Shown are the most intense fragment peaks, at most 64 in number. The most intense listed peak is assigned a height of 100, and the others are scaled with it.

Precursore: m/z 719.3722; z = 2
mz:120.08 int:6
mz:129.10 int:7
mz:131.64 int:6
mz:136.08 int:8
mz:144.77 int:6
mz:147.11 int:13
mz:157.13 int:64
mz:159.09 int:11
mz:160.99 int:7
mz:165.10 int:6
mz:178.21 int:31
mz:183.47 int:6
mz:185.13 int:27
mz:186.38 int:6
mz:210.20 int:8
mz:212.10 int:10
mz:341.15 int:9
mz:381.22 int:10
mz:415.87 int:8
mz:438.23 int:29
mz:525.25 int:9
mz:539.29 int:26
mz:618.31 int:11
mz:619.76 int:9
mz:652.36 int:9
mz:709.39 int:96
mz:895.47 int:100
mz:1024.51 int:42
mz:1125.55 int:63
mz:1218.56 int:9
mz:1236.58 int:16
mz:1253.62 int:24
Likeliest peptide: AIQTEWGLTGSFK
Confidence in the match: 99%
Mass error: -0.1 ppm
Bonds covered: 10 of 12
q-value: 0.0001
Order not fixed by the main ion series: A1-I2, S11-F12
Annotation:
imm F	120.08
y1-H2O	129.10
y1	147.11
a2	157.13
imm W	159.09
b2	185.13
y3	381.22
y4	438.23
y5	539.29
y11-H2O^2+	618.31
y6	652.36
y7	709.39
y8	895.47
y9	1024.51
y10	1125.55
y11-NH3	1236.58
y11	1253.62

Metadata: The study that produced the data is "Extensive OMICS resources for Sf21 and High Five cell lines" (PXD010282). Organisms in this study: Spodoptera frugiperda and Trichoplusia ni. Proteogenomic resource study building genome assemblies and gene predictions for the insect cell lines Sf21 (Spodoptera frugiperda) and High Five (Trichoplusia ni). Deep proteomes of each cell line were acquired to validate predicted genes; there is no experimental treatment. Conditions of this sample: strain: High Five; material: cells; extract: tryptic peptides, high pH reversed-phase prefractionated; method: MaxQuant Andromeda peak list, HCD FTMS. Peptides were produced with trypsin as the protease. Processing: isotope clusters collapsed and converted to charge 1; other peaks left as measured.